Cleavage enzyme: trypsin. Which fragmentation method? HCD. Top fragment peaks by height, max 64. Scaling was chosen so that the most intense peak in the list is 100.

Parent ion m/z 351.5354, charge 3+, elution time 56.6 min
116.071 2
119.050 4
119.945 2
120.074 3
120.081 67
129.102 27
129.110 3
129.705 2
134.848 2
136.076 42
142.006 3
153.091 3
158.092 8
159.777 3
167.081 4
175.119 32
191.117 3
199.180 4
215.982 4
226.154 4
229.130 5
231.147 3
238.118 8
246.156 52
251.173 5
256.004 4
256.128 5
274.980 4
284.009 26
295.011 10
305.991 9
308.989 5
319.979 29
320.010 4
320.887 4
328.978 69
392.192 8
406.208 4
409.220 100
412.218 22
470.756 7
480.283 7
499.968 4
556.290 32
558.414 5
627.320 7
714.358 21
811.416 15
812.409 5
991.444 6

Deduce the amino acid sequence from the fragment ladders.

The precursor sits at m/z 351.5354 with charge 3+, so the neutral mass is 1051.584 Da.

y ions in order from the C-terminus, measured from water plus a proton (19.018):
y1 175.119: +156.101 = R
y2 246.156: +71.037 = A
y3 409.220: +163.064 = Y
y4 556.290: +147.070 = F
y5 627.320: +71.030 = A
y6 714.358: +87.038 = S
y7 811.416: +97.058 = P
From the last y ion to the intact peptide (MH+): 241.18 = a gap that fits K + L/I (order open)

That gives (241.18 Da)PSAFYAR; these steps do not settle the rest.

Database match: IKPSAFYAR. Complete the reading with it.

241.18 = IK (calculated 241.179)
Its calculated mass is 1051.581 Da, and the precursor gives 1051.584.

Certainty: near certain, 99%
Fragment ions: 120.081 is F immonium; 136.076 is Y immonium; 158.092 is y(1)-NH3; 175.119 is y(1); 226.154 is int(KP); 229.130 is y(2)-NH3; 238.118 is int(PSA-H2O); 246.156 is y(2); 256.128 is int(PSA); 392.192 is y(3)-NH3; 406.208 is y(7)++; 409.220 is y(3); 480.283 is b(5)-NH3; 556.290 is y(4); 627.320 is y(5); 714.358 is y(6); 811.416 is y(7)